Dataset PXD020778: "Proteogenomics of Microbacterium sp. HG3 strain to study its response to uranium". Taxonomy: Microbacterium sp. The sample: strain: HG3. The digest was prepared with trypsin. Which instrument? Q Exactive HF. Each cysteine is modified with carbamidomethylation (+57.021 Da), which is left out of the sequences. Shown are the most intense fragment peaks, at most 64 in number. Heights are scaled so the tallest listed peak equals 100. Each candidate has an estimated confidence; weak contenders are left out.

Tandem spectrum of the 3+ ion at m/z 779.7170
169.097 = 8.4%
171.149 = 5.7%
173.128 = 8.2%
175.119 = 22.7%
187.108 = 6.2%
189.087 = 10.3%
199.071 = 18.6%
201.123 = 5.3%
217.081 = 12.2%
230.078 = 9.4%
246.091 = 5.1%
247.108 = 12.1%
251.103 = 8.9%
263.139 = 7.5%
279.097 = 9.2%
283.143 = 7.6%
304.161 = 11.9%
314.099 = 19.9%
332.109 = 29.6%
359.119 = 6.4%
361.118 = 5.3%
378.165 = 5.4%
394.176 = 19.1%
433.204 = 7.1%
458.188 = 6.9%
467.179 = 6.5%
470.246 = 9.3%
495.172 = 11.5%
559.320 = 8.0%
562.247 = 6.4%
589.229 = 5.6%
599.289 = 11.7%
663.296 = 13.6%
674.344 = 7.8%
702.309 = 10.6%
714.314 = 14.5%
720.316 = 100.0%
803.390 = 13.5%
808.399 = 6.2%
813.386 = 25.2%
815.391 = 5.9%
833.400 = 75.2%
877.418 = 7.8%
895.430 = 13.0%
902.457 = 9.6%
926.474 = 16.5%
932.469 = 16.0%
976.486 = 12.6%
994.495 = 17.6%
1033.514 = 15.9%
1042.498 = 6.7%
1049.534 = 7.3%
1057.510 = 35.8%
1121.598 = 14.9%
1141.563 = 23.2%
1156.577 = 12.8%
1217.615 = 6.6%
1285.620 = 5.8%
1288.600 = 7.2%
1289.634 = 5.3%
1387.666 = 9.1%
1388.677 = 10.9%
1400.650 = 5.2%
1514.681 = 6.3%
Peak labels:
- 175.119: y1
- 304.161: y2
- 433.204: y3
- 562.247: y4
- 663.296: y5
- 720.316: y6
- 833.400: y7
- 932.469: y8
- 1033.514: y9
- 187.108: b2
- 808.399: b8
- 895.430: b9
- 994.495: b10
- 1141.563: b11
- 702.309: y6-H2O
- 815.391: y7-H2O
- 169.097: b2-H2O
- 877.418: b9-H2O
- 976.486: b10-H2O
- 1387.666: b13-H2O
- 173.128: internal TV-CO
- 201.123: internal TV
- 1388.677: b13-H2O 13C
Peptide matches:
1. VSGDLQHASVFYTVLGTEEER, 99%
Modifications: none
Molecular formula: C102H157N27O36
Calculated monoisotopic mass: 2336.1285 Da
Matched intensity: 48%
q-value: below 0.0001
Neutral mass: 2336.129 Da
Order not shown by the fragments: V1-S2, G3-A8
Another precursor seems to contribute: DTDYVVMNDEVMIVDEHTGR, charge 3, m/z 780.02; its peaks: b2 217.081, b3 332.109, y4 470.246, b4 495.172, y5 599.289, y6 714.314, y7 813.386, y8 926.474, y9 1057.510, y10 1156.577, y11 1285.620, y12 1400.650, y13 1514.681